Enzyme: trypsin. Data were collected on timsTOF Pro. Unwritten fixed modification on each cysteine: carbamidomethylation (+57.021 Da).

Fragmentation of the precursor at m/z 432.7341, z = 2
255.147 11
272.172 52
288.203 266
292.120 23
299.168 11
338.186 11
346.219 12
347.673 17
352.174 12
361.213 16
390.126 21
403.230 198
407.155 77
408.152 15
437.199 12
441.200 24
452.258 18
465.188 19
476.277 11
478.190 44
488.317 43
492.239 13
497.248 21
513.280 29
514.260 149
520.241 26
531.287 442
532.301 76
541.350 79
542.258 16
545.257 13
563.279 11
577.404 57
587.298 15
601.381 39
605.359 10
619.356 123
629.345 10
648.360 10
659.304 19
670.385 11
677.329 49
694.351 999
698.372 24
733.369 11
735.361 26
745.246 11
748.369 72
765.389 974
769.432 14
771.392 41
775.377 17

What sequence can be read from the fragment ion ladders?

The precursor ion at m/z 432.7341 carries charge 2+, so its neutral mass is 863.454 Da.

Reading the y ions from the C-terminus, with water plus a proton (19.018) as the start:
y2 288.203: +269.185 = a gap that could be L/I + R
y3 403.230: +115.027 = D
y4 531.287: +128.057 = Q
y5 694.351: +163.064 = Y
y6 765.389: +71.038 = A
Step from the final y ion to the whole peptide (MH+): 99.07 = V

Partial sequence: VAYQD[gap 269.185].

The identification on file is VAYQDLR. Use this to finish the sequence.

269.185: LR, 269.185 by calculation
Total: 863.450 Da calculated, 863.454 Da from the precursor.

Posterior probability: 0.99
Assigned peaks:
y5: 694.351
y6: 765.389
y4: 531.287
y2: 288.203
y3: 403.230
y4-NH3: 514.260
YQD internal: 407.155
y6-NH3: 748.369
y5-NH3: 677.329
AYQD internal: 478.190
y4-H2O: 513.280
YQDL internal: 520.241